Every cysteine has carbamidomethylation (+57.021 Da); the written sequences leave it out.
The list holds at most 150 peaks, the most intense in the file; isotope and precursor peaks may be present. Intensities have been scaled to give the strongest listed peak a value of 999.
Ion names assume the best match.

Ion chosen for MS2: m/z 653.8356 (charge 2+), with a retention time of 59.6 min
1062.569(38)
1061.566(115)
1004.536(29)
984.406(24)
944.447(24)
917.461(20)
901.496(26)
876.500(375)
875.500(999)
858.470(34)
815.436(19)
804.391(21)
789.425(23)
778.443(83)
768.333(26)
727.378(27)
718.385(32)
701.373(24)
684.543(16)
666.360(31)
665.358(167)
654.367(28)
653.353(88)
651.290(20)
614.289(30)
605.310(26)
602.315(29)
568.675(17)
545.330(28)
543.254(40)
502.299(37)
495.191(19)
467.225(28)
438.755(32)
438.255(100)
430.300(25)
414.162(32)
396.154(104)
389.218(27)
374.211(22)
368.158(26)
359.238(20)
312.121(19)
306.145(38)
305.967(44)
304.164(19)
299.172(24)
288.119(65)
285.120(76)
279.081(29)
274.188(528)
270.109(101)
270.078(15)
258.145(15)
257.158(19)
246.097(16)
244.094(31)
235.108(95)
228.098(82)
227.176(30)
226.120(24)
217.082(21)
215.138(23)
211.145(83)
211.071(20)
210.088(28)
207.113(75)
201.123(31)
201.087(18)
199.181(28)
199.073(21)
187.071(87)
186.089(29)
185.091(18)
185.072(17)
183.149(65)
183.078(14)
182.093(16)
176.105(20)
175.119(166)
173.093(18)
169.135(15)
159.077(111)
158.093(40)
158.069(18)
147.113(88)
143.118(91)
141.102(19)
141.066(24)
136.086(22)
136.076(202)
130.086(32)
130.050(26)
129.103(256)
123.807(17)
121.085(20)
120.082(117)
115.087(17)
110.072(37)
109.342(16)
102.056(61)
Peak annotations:
175.119 y1
274.188 y2
389.218 y3
502.299 y4
665.358 y5
778.443 y6
875.500 y7
438.255 y7++
1004.536 y8
1061.566 y9
158.093 y1-NH3
257.158 y2-NH3
858.470 y7-NH3
228.098 b3-H2O
285.120 b4-H2O
414.162 b5-H2O
141.066 internal TG-H2O
159.077 internal TG
183.149 internal PL-CO
187.071 internal GE
211.145 internal PL
270.109 internal TGE-H2O
288.119 internal TGE
374.211 internal PLY
602.315 internal PLYLD
102.056 imm E
136.076 imm Y
438.755 y7++ M+1
666.360 y5 M+1
876.500 y7 M+1
1062.569 y9 M+1
Likeliest peptide: GSTGEPLYLDVR (0.99)
Modified residues: none; Molecular formula: C57H91N15O20; Bond coverage: 9 of 11; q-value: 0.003; Source protein: Pyruvate:ferredoxin oxidoreductase (pfo, Q183B6); Location: 334-345; Measured neutral mass: 1305.657 Da; Specificity: one end was not made by the enzyme

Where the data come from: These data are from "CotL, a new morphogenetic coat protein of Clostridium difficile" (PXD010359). This sample is of Clostridioides difficile 630 origin. Sample conditions: strain: 630; material: spores; extract: total spore proteins, urea 8 M. Peptides were produced with trypsin as the protease. MS/MS on Q Exactive HF, fragmentation by HCD.